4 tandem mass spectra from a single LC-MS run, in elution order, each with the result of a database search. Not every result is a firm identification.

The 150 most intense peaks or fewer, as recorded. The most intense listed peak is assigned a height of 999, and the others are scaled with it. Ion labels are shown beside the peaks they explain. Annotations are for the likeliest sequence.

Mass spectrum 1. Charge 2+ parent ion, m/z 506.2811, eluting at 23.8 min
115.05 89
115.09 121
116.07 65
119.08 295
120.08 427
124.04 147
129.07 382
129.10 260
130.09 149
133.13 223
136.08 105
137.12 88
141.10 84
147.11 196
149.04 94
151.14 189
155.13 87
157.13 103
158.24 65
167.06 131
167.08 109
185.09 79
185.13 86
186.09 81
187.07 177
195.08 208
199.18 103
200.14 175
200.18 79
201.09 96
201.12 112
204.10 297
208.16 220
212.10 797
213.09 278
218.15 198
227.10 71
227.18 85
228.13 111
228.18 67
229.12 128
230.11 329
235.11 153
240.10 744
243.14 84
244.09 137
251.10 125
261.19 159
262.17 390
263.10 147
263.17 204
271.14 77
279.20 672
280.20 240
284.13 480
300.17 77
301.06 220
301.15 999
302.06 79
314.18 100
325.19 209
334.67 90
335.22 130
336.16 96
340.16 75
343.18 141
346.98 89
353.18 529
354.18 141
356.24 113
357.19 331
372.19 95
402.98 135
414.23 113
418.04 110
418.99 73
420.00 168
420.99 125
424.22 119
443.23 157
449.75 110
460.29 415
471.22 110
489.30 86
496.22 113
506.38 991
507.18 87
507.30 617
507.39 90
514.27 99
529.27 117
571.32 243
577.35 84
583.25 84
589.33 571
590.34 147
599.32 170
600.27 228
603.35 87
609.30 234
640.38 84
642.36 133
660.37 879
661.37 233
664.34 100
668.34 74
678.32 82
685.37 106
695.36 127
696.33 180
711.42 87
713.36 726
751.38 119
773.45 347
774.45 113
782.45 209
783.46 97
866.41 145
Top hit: not identified
Measured neutral mass: 1010.548 Da

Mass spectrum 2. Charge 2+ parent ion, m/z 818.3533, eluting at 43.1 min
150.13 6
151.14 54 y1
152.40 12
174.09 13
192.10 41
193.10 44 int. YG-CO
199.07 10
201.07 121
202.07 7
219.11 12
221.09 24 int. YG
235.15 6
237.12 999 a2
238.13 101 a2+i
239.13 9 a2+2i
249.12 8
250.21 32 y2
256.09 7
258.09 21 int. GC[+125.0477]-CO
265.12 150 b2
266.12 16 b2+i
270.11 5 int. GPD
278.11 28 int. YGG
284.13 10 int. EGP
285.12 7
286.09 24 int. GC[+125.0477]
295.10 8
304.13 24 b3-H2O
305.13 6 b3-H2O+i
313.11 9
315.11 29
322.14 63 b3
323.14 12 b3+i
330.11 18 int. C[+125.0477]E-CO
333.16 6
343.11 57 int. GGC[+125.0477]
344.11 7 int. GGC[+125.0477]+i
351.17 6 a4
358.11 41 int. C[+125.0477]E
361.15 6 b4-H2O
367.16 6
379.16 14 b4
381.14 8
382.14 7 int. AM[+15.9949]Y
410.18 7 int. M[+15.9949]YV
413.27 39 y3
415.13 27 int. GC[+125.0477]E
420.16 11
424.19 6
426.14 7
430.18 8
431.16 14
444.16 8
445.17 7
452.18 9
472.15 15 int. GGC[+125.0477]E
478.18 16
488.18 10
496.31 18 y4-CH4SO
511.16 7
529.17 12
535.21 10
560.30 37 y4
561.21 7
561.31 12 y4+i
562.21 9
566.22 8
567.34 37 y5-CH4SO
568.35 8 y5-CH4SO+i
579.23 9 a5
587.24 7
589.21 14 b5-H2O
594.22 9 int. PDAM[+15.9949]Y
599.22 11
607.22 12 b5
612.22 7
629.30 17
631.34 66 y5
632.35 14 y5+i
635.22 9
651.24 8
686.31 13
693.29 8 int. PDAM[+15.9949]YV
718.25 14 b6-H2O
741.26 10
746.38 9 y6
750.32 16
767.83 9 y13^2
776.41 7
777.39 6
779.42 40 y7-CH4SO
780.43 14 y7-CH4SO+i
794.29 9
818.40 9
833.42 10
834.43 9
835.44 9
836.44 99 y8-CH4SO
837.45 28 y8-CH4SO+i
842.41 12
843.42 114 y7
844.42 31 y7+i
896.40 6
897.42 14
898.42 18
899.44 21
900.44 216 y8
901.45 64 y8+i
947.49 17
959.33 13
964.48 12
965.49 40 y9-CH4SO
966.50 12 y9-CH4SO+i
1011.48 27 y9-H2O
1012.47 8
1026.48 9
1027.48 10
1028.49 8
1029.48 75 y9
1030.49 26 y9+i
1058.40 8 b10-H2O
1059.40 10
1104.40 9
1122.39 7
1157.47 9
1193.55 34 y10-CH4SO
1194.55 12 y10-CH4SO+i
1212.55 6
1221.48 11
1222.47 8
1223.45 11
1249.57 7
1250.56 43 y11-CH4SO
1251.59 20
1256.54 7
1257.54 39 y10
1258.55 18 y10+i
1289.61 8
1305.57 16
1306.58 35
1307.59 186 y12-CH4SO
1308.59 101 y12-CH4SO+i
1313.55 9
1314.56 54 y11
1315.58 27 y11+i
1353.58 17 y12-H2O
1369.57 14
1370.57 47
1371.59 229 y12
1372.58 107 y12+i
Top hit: TYGGC[+125.0477]EGPDAM[+15.9949]YVK[+4.0251] [90%]
Protein: Elongin-C (ELOC, Q15369)
Position in protein: 7-20
Measured neutral mass: 1634.692 Da

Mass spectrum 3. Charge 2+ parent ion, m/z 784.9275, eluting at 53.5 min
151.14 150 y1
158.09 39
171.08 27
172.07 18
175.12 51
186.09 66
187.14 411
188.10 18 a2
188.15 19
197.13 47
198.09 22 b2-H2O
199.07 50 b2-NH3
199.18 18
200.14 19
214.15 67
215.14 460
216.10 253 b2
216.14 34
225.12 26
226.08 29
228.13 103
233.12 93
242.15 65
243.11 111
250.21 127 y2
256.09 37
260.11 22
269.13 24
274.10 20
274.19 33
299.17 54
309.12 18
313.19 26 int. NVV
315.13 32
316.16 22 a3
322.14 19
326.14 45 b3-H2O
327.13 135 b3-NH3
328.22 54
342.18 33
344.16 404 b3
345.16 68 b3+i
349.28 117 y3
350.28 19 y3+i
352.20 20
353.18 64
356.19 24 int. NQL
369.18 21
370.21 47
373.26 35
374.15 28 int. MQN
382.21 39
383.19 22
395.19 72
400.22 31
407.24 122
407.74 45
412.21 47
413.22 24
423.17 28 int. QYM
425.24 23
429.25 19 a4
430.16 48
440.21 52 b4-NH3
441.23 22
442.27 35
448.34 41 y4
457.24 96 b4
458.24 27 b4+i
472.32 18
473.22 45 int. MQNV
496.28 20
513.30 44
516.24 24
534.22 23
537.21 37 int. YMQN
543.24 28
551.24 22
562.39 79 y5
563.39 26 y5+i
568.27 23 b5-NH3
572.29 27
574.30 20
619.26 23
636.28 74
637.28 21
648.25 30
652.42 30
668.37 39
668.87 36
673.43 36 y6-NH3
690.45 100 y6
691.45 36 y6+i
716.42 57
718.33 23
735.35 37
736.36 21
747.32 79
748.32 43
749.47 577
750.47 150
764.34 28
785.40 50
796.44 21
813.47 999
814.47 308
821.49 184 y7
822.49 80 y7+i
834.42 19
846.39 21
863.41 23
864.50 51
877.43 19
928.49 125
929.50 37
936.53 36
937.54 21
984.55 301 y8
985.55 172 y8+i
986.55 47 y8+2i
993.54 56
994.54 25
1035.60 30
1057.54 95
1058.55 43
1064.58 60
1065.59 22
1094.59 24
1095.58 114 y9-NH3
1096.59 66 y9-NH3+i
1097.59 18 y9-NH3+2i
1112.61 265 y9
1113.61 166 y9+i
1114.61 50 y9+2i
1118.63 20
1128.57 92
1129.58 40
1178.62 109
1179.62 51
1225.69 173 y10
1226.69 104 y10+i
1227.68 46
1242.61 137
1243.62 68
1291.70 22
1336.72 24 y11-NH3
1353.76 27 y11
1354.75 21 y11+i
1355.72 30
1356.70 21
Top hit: TNQLQYMQNVVVK[+4.0251] [99%]
Protein: Bromodomain-containing protein 3 (BRD3, Q15059)
Position in protein: 36-48
Measured neutral mass: 1567.840 Da
Order not fixed by the main ion series: T1-N2

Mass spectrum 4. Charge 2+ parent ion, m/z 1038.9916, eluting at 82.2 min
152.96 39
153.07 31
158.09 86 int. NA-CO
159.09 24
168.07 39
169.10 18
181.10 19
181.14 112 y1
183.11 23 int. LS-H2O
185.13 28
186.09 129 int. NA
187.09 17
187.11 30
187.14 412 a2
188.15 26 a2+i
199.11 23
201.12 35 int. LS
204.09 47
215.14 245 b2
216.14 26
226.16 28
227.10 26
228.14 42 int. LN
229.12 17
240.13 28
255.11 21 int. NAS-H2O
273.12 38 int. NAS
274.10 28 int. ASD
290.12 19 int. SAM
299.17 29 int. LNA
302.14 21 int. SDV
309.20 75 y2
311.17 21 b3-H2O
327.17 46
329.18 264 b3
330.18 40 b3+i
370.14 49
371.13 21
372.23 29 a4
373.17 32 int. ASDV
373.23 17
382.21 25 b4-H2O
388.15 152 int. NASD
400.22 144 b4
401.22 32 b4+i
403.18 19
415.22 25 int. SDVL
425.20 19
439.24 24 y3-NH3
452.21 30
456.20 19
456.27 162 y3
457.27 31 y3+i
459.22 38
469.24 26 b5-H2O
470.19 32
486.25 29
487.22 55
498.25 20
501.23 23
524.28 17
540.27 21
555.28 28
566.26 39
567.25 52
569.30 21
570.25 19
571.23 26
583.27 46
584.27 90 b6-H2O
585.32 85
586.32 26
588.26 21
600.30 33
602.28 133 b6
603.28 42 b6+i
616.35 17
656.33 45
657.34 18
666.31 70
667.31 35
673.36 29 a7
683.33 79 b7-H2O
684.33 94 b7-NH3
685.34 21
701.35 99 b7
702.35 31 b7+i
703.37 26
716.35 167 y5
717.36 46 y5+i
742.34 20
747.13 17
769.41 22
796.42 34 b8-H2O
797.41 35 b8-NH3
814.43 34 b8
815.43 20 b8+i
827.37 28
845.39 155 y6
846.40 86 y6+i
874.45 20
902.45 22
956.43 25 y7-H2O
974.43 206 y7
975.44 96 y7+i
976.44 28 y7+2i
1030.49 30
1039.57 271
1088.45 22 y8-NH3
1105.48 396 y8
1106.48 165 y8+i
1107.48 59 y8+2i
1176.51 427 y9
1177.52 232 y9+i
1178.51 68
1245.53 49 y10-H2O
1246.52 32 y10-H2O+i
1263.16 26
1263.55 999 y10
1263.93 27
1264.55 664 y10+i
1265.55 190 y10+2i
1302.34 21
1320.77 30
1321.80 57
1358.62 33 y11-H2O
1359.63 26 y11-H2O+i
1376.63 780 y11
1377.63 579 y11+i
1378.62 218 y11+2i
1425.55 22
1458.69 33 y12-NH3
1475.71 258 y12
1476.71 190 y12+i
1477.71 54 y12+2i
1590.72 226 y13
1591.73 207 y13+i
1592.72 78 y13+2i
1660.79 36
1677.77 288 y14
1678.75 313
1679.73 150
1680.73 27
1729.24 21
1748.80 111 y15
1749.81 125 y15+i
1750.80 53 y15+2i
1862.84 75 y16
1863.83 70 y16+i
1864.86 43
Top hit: TLNASDVLSAMEEMEFQR[+6.0201] [99%]
Protein: DNA polymerase epsilon subunit 3 (POLE3, Q9NRF9)
Position in protein: 63-80
Measured neutral mass: 2075.969 Da
Order not fixed by the main ion series: T1-L2, M14-E15

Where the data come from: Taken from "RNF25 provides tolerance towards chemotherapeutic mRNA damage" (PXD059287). The biological source of the sample is Homo sapiens. SILAC HAP1 lysates (RIPA, 500 mM NaCl, sonication) pooled 1:1:1, acetone precipitated, trypsin digested; diGly antibody or TiO2 enrichment, SCX fractionation, StageTips; nanoLC C18 55 cm, DDA top15 HCD on Orbitrap. Digestion was done with trypsin. Spectra from Q Exactive Plus, fragmentation method HCD.